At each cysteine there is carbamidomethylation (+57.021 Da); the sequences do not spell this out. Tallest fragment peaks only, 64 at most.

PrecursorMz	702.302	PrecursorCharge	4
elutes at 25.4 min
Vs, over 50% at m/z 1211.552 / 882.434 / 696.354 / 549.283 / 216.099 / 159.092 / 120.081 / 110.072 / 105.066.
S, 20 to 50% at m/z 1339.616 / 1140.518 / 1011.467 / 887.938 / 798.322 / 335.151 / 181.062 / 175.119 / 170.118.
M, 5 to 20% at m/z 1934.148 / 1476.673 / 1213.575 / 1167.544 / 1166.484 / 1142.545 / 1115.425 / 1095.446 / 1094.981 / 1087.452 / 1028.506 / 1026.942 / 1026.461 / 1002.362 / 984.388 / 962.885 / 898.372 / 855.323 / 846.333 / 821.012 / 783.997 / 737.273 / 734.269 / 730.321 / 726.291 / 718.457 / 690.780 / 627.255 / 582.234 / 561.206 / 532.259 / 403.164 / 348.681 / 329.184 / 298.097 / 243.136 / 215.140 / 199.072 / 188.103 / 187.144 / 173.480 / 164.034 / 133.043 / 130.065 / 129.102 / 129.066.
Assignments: 175.12 is y1 +R; 335.15 is y2 +C; 549.28 is y3 +K(hib); 696.35 is y4 +F; 348.68 is y4^2+; 882.43 is y5 +W; 1011.47 is y6 +E; 1140.52 is y7 +E; 1211.55 is y8 +A; 1339.62 is y9 +Q; 1476.67 is y10 +H; 1094.98 is y16^2+; 730.32 is y16^3+; 216.10 is b2 +SQ; 329.18 is b3 +L; 798.32 is b13^2+; 962.89 is b16^2+ +AEE; 532.26 is y3-17; 1166.48 is y17-17^2+; 199.07 is b2-17; 188.10 is a2; 215.14 is int. LE-28; 243.14 is int. LE; 298.10 is int. CH; 403.16 is int. LEC; 110.07 is Imm-H; 120.08 is Imm-F; 133.04 is Imm-C(cam); 159.09 is Imm-W
ID: SQLECHSDQNMHQAEEWFK(hib)CR
Confidence in the match: 90%
Modifications: hydroxyisobutyrylation on K19
Elemental formula: C116H172N36O40S3
Theoretical neutral mass: 2805.1694 Da
Bond coverage: 13 of 20
Protein match: Neurofilament medium polypeptide (Nefm, P08553)
Residues: 273-293
Stretches of unproven order: S1-Q2, E4-C5, H6-M11

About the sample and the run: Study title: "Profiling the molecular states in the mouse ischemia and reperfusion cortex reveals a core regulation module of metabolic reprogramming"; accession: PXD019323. Taxon: Mus musculus. Cleaved with trypsin. For these measurements the instrument was Q Exactive Plus and fragmentation was done by HCD.